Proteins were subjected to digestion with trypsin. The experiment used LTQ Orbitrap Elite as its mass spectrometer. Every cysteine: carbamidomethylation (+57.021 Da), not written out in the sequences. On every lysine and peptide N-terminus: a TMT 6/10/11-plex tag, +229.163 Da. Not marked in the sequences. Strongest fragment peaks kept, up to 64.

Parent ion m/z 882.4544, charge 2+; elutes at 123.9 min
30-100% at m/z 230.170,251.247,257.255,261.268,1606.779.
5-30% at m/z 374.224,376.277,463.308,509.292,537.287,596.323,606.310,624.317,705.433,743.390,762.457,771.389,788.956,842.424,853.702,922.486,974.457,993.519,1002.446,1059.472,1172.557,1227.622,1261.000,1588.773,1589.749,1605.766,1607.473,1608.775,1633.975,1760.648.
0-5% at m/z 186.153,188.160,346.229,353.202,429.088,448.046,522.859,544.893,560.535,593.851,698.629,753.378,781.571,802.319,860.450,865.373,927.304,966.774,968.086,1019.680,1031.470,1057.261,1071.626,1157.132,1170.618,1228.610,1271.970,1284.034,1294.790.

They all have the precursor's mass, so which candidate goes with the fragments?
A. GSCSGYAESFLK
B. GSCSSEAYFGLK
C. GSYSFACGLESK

C, GSYSFACGLESK. Looking at matched b and y ions, we get 2 for A, 2 for B and 15 for C.

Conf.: very strong
Ion assignments:
230.170 tag ion
346.229 a2+
374.224 b2+
376.277 y1+
463.308 y2+
509.292 a3+
537.287 b3+
596.323 a4+
606.310 b4-H2O+
624.317 b4+
705.433 y4+
743.390 a5+
753.378 b5-H2O+
762.457 y5+
771.389 b5+
842.424 b6+
922.486 y6+
974.457 a7+
993.519 y7+
1002.446 b7+
1059.472 b8+
1172.557 b9+
1227.622 y9+